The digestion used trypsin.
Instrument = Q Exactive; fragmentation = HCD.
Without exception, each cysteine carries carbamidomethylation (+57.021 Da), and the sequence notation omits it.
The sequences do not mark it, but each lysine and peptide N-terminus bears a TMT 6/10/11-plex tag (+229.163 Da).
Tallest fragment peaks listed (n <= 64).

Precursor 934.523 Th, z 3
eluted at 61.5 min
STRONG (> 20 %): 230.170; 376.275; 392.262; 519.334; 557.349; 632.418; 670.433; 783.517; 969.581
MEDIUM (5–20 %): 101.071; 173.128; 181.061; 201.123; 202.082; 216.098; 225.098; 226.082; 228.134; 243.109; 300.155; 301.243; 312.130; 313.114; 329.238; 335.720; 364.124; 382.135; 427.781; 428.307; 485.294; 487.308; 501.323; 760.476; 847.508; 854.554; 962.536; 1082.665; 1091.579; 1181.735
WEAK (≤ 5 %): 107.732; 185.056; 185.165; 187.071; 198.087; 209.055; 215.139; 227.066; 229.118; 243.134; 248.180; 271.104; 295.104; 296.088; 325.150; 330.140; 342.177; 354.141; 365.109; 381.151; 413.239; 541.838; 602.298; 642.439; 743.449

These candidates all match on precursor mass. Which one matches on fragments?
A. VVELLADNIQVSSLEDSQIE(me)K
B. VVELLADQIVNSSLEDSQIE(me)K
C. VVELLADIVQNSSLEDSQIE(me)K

Option: C; peptide: VVELLADIVQNSSLEDSQIE(me)K. Tally of matched b and y ions: 14 for A, 14 for B and 16 for C.

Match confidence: 0.90
Peak annotations: 519.334 [y2] | 969.581 [b7] | 670.433 [b4] | 376.275 [y1] | 632.418 [y3] | 557.349 [b3] | 230.170 [intact tag] | 783.517 [b5] | 854.554 [b6] | 1082.665 [b8] | 847.508 [y5] | 329.238 [b1] | 300.155 [internal LAD] | 428.307 [b2] | 962.536 [y6] | 228.134 [internal VQ] | 202.082 [internal NS] | 201.123 [internal SL] | 1091.579 [y7] | 243.109 [internal QN] | 1181.735 [b9] | 101.071 [imm(Q)] | 501.323 [y2-18] | 760.476 [y4] | 173.128 [internal SL-28] | 301.243 [a1] | 312.130 [internal QNS-18] | 216.098 [internal SQ] | 743.449 [y4-17] | 243.134 [internal EL] | 642.439 [a4] | 330.140 [internal QNS] | 187.071 [internal AD] | 342.177 [internal VQN] | 215.139 [internal EL-28] | 198.087 [internal SQ-18] | 229.118 [internal VE] | 413.239 [internal LLAD]